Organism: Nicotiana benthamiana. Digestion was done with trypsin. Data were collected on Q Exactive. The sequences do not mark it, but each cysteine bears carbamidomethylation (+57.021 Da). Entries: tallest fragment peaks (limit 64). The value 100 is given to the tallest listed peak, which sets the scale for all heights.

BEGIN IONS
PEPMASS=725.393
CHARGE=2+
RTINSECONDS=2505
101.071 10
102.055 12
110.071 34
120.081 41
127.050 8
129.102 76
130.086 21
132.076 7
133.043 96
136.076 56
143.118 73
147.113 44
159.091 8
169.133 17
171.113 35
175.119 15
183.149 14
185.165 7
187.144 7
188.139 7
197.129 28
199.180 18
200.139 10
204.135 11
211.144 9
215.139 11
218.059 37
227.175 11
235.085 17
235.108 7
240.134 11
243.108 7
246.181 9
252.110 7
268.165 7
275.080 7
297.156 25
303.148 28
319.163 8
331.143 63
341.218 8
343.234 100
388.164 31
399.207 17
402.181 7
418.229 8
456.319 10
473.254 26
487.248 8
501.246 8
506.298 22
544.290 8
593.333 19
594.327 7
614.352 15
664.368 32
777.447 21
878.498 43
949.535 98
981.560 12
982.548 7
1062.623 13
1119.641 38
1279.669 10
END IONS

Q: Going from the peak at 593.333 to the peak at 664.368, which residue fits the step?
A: The gap is 71.035, which matches alanine (A), residue mass 71.037.

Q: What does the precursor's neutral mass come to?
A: The neutral mass is 1448.771 Da, from (m/z − 1.00728) × 2.

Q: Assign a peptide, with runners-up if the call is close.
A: GLCGIATIASYPVK (0.99)

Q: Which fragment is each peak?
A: y1-H2O at 129.102, y1-NH3 at 130.086, imm. C(cam) at 133.043, imm. Y at 136.076, a2 at 143.118, y1 at 147.113, internal-PV-CO at 169.133, b2 at 171.113, internal-TI-CO at 187.144, internal-PV at 197.129, internal-TI at 215.139, internal-CG at 218.059, y2 at 246.181, a3 at 303.148, b3 at 331.143, y3 at 343.234, b4 at 388.164, internal-CGIA at 402.181, a5 at 473.254, b5 at 501.246, y4 at 506.298, y5 at 593.333, y6 at 664.368, y7 at 777.447, y8 at 878.498, y9 at 949.535, y10 at 1062.623, y11 at 1119.641, y12 at 1279.669